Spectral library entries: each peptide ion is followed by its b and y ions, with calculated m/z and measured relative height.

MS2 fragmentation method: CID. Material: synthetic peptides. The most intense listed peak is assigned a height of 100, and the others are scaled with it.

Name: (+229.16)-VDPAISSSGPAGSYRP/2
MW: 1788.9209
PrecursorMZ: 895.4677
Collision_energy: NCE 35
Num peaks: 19
329.239 6 b1
444.266 66 b2
579.289 1 y5
612.355 6 b4
725.440 8 b5
747.378 2 y7
804.400 4 y8
812.472 3 b6
837.936 21 b15 2+
978.464 4 y10
986.536 2 b8
1043.557 3 b9
1065.496 14 y11
1178.580 3 y12
1211.647 2 b11
1249.617 5 y13
1268.668 1 b12
1346.670 100 y14
1461.697 9 y15

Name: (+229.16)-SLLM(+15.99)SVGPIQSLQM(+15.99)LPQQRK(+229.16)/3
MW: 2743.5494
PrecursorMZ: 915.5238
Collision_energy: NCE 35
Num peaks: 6
543.370 33 b3
637.366 33 y8 2+
876.506 67 b6
885.547 100 y5
935.033 100 y14 2+
1028.083 67 y16 2+

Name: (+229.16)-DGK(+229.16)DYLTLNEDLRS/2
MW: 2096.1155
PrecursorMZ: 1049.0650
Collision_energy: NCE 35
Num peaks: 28
345.197 4 b1
375.235 19 y3
402.219 2 b2
490.262 2 y4
530.785 6 y9 2+
612.317 2 y10 2+
619.305 2 y5
733.348 9 y6
739.916 2 b9 2+
759.477 6 b3
804.438 2 b10 2+
846.432 13 y7
861.951 9 b11 2+
874.503 43 b4
876.970 100 y13 2+
918.493 4 b12 2+
947.479 7 y8
996.544 19 b13 2+
1060.563 2 y9
1150.651 6 b6
1223.627 37 y10
1251.698 2 b7
1338.654 4 y11
1364.783 4 b8
1478.826 4 b9
1607.868 4 b10
1722.895 30 b11
1752.933 4 y13

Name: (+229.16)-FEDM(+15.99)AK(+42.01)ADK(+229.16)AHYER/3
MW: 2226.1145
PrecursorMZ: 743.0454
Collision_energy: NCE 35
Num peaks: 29
304.162 2 y2
377.239 6 b1
467.225 5 y3
505.247 2 b6 2+
506.281 10 b2
516.793 100 y6 2+
574.307 9 y7 2+
604.284 8 y4
609.825 8 y8 2+
621.308 75 b3
675.321 8 y5
694.878 7 y9 2+
730.396 5 y10 2+
768.344 2 b4
776.908 5 b9 2+
803.914 31 y11 2+
812.426 8 b10 2+
839.381 2 b5
861.428 6 y12 2+
880.956 11 b11 2+
925.949 8 y13 2+
962.487 3 b12 2+
1009.486 2 b6
1027.009 50 b13 2+
1032.579 6 y6
1080.523 2 b7
1147.606 2 y7
1195.550 24 b8
1218.643 2 y8

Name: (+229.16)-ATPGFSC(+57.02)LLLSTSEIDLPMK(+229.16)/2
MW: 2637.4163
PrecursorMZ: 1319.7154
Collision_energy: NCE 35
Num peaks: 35
376.276 12 y1
402.255 6 b2
507.316 3 y2
556.329 6 b4
604.369 76 y3
675.363 6 y10 2+
703.398 6 b5
717.453 100 y4
790.430 9 b6
832.480 24 y5
945.564 18 y6
950.460 15 b7
968.520 6 y15 2+
1042.054 6 y16 2+
1063.544 24 b8
1070.565 6 y17 2+
1074.607 12 y7
1119.092 9 y18 2+
1161.639 21 y8
1169.615 12 y19 2+
1176.628 55 b9
1262.686 27 y9
1289.713 79 b10
1349.718 52 y10
1376.745 21 b11
1462.802 27 y11
1477.792 9 b12
1564.824 6 b13
1575.886 15 y12
1688.971 6 y13
1693.867 15 b14
1806.951 15 b15
1849.001 6 y14
1921.978 82 b16
1936.033 9 y15

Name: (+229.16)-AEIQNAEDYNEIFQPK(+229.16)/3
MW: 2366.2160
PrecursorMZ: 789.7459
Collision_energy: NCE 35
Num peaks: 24
301.207 1 b1
374.731 2 y4 2+
376.276 8 y1
430.250 2 b2
431.273 2 y5 2+
473.328 100 y2
543.334 4 b3
552.816 1 y7 2+
601.387 12 y3
634.348 2 y8 2+
671.393 6 b4
748.456 30 y4
756.383 5 y10 2+
856.473 8 b6
861.540 8 y5
912.952 1 y13 2+
985.515 10 b7
990.582 2 y6
1100.542 6 b8
1104.625 4 y7
1263.605 8 b9
1377.648 2 b10
1506.691 5 b11
1619.775 2 b12

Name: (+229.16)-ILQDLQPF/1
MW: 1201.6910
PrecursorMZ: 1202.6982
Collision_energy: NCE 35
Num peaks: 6
456.338 3 b2
584.397 4 b3
699.424 28 b4
812.508 19 b5
940.567 100 b6
1037.619 2 b7

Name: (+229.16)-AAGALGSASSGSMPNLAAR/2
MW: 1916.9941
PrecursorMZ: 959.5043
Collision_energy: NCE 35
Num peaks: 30
301.207 11 b1
372.244 21 b2
429.266 32 b3
500.303 58 b4
581.288 11 y12 2+
613.387 58 b5
641.373 37 y6
653.314 5 y14 2+
670.409 42 b6
757.441 32 b7
772.413 21 y7
809.404 11 y18 2+
828.478 47 b8
859.445 26 y8
915.510 63 b9
916.467 95 y9
1002.542 5 b10
1003.499 42 y10
1059.563 16 b11
1090.531 47 y11
1146.595 16 b12
1161.568 26 y12
1248.600 32 y13
1277.636 47 b13
1305.622 100 y14
1418.706 37 y15
1489.743 5 y16
1546.764 26 y17
1617.801 32 y18
1743.890 11 b18

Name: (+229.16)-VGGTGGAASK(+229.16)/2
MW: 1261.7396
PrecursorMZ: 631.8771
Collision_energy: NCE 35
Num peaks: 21
329.239 31 b1
360.216 4 y6 2+
376.276 48 y1
386.260 15 b2
439.251 4 y8 2+
443.282 17 b3
463.308 27 y2
467.761 12 y9 2+
534.345 31 y3
544.329 35 b4
601.351 100 b5
605.382 42 y4
658.372 17 b6
662.403 15 y5
719.425 37 y6
729.409 21 b7
800.446 17 b8
820.473 19 y7
877.494 35 y8
887.478 15 b9
934.516 75 y9

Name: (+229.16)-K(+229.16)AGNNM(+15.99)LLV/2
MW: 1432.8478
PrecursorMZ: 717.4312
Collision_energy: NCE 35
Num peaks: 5
472.290 7 b5 2+
545.808 32 b6 2+
587.428 7 b1
602.350 86 b7 2+
658.465 100 b2

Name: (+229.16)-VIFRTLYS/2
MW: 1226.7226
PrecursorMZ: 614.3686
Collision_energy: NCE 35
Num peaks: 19
269.113 7 y2
329.239 21 b1
373.250 17 b4 2+
382.197 9 y3
393.711 6 y6 2+
423.774 12 b5 2+
442.323 15 b2
450.253 1 y7 2+
480.316 30 b6 2+
483.245 3 y4
561.847 100 b7 2+
589.391 11 b3
639.346 4 y5
745.492 2 b4
786.414 16 y6
846.540 1 b5
899.499 46 y7
959.624 7 b6
1122.687 1 b7

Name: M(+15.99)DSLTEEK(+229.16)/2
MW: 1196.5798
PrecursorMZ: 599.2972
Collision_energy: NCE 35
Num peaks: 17
263.070 22 b2
350.102 14 b3
368.208 3 y4 2+
376.276 44 y1
424.750 2 y5 2+
463.186 13 b4
468.266 3 y6 2+
505.318 66 y2
525.779 3 y7 2+
564.233 25 b5
634.361 62 y3
693.276 16 b6
735.409 100 y4
822.319 15 b7
848.493 27 y5
935.525 17 y6
1050.552 2 y7

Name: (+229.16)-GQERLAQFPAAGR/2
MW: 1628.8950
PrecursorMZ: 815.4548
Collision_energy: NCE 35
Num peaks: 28
287.192 5 b1
303.178 3 y3
374.215 5 y4
409.219 3 y8 2+
415.250 15 b2
471.267 33 y5
506.790 13 b7 2+
544.293 100 b3
580.325 18 b8 2+
608.333 13 y11 2+
618.336 31 y6
628.851 26 b9 2+
664.370 33 b10 2+
672.363 10 y12 2+
699.888 38 b11 2+
700.394 44 b4
728.399 72 b12 2+
746.394 13 y7
817.432 3 y8
884.515 15 b6
930.516 59 y9
1012.574 28 b7
1086.617 36 y10
1159.642 49 b8
1215.659 3 y11
1327.732 15 b10
1398.769 8 b11
1455.791 56 b12